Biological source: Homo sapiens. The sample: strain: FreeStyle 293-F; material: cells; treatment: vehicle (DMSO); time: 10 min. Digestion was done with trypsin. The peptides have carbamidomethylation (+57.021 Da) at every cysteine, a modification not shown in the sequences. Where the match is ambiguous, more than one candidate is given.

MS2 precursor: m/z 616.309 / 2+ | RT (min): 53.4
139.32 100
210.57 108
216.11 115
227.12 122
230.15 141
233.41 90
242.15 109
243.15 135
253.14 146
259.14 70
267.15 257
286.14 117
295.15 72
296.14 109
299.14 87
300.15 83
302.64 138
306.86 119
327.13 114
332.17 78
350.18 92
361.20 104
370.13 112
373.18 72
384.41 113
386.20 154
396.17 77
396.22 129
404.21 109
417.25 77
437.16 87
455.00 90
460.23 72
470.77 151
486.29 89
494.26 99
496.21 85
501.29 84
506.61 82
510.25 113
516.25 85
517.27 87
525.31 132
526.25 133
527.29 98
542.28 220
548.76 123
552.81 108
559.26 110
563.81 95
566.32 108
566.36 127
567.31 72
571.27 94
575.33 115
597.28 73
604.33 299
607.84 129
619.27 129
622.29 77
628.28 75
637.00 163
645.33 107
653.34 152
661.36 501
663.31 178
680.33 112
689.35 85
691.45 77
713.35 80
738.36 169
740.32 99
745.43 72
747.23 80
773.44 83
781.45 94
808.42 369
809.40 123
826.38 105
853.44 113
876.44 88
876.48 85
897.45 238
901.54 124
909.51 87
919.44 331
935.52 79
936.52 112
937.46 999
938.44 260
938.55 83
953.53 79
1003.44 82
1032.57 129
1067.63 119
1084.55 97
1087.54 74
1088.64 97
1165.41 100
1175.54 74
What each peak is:
m/z 404.21: y3 +EQK
m/z 604.33: y5 +SL
m/z 661.36: y6 +G
m/z 808.42: y7 +F
m/z 937.46: y8 +E
m/z 1084.55: y9 +F
m/z 628.28: b5
m/z 386.20: y3-H2O
m/z 919.44: y8-H2O
m/z 460.23: y8-H2O^2
m/z 267.15: a2
Peptide: FFEFGSLEQK (very high)
Modifications: none
Elemental formula: C59H82N12O17
Calculated mass: 1230.5921 Da
Matched intensity: 25%
Observed mass: 1230.603 Da
Order taken from the database: S6-L7, E8-K10